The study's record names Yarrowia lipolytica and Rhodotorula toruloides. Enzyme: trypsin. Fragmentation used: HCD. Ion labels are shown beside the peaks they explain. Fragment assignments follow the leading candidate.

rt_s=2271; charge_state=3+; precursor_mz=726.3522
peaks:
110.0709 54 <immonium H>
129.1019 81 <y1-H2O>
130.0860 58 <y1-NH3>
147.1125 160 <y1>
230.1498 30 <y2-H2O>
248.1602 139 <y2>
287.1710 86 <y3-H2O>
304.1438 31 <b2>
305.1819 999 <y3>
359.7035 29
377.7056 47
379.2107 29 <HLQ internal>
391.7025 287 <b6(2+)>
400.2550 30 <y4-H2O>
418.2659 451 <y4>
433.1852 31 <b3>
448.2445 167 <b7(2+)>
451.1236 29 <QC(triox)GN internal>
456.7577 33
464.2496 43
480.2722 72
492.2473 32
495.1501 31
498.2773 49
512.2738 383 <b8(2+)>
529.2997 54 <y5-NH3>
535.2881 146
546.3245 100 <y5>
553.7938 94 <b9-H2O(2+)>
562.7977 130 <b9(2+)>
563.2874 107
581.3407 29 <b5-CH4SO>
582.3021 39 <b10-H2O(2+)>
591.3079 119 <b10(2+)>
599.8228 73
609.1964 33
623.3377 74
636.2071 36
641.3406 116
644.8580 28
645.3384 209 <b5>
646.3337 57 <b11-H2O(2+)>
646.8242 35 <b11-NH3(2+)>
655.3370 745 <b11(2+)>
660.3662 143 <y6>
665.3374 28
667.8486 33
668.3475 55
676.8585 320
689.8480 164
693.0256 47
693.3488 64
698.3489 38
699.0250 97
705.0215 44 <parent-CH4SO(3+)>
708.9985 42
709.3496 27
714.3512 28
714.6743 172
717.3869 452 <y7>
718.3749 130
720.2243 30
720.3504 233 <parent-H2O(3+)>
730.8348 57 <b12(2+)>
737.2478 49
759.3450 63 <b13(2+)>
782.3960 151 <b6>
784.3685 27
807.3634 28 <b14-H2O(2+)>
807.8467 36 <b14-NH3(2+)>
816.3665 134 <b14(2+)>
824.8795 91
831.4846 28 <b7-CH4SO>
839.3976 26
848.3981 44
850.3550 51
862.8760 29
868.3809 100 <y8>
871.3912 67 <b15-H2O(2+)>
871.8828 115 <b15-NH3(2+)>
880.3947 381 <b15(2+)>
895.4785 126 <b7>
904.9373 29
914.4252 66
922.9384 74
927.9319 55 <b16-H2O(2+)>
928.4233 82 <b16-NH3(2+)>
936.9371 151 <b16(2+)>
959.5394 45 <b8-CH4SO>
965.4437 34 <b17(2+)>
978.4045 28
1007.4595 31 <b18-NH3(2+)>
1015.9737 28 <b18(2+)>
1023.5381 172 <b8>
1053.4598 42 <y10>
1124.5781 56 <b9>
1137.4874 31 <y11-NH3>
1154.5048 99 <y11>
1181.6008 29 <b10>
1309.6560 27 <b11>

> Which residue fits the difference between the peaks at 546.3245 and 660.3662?
Taking the difference yields 114.0417, in agreement with asparagine (N), residue mass 114.0429.

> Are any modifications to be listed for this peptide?
Yes, the peptide carries oxidation on M1 and trioxidation on C12.

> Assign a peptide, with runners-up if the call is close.
M(ox)REIVHLQTGQC(triox)GNQIGTK
Match confidence: probable